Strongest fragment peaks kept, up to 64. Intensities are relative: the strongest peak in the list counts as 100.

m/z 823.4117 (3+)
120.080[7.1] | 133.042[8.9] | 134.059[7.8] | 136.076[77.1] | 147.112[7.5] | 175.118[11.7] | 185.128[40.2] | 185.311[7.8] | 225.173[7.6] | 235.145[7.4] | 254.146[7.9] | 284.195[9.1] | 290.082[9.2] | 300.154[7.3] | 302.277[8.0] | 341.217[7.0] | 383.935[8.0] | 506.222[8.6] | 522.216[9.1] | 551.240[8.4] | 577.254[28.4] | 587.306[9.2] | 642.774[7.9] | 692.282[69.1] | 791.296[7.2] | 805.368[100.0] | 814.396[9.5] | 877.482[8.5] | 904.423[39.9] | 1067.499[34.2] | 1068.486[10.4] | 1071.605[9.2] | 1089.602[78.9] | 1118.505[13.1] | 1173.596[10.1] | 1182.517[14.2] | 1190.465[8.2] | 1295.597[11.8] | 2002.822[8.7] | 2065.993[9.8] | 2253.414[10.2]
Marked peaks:
175.118,y(1) +R
506.222,y(4) +DTD
577.254,y(5) +A
692.282,y(6) +D
805.368,y(7) +L
904.423,y(8) +V
1067.499,y(9) +Y
1182.517,y(10) +D
1295.597,y(11) +L
185.128,b(2) +IA
284.195,b(3) +V
1173.596,b(12)
300.154,ALD internal
522.216,PSSYS internal
136.076,imm Y
Likeliest peptide: IAVPSSYSPTVALDYVLDADTDR - secure, 99%
Calculated monoisotopic mass: 2467.2118 Da; Precursor error: +0.6 ppm; Bonds covered: 11 of 22; Source protein: Integrin alpha-7 (ITGA7, Q13683); Residues: 556-578; Species: Homo sapiens; Residues whose order the peaks leave open: I1-A2, P4-A12, D20-D22

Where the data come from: Organism(s): Homo sapiens. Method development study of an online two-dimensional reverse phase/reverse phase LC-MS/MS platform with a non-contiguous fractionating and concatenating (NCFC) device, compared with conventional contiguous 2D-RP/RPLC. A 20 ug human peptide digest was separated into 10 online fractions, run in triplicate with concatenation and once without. Recorded for this sample: fraction: 09. The fragmentation method was HCD.